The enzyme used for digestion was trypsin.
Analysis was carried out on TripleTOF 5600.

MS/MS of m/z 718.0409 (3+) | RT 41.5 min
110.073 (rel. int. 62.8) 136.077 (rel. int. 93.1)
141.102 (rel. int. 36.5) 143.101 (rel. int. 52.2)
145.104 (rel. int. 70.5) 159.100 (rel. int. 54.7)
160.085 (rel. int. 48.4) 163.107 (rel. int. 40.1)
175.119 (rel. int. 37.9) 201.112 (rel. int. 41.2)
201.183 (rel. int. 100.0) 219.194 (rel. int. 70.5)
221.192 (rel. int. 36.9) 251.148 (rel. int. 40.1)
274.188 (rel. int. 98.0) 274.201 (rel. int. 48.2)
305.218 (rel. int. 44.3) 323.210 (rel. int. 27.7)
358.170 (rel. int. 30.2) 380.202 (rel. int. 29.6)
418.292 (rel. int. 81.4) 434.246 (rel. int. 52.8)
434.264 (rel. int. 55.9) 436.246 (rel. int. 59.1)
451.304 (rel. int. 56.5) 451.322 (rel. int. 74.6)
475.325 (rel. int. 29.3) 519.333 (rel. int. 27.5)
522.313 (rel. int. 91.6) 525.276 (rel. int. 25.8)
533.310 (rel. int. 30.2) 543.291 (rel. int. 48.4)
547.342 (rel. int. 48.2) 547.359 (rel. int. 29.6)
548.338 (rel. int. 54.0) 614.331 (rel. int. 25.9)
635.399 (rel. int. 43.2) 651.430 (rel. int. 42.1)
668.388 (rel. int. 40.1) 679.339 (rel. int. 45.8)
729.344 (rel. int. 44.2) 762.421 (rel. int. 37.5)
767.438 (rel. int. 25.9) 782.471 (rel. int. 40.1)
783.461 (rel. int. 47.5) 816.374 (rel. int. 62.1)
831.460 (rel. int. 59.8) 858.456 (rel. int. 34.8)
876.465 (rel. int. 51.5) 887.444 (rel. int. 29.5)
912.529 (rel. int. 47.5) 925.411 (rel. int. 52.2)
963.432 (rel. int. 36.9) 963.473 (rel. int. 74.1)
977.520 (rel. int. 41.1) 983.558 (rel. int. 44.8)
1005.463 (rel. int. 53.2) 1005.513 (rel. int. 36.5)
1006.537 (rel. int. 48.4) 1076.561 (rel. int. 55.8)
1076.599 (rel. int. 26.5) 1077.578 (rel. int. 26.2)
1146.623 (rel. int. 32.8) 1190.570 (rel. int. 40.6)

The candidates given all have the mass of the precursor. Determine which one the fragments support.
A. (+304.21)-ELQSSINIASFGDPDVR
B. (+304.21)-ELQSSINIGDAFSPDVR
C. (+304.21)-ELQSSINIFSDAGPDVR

Answer: C
b and y ions matched: 6 for A, 6 for B and 10 for C.

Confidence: 0.99
Interpreted peaks:
- 175.119: y1
- 274.188: y2
- 525.276: y5-H2O
- 543.291: y5
- 547.342: b2
- 614.331: y6
- 729.344: y7
- 762.421: b4
- 816.374: y8
- 831.460: b5-H2O
- 1076.561: p++
- 1076.599: b7
- 1190.570: y11
Likely interfering peptide: (+304.21)-LEGGSQEYAEFLHLPR, 3+, precursor 717.37. Ions: y4 522.313, y5 635.399, y6 782.471, b7 1005.513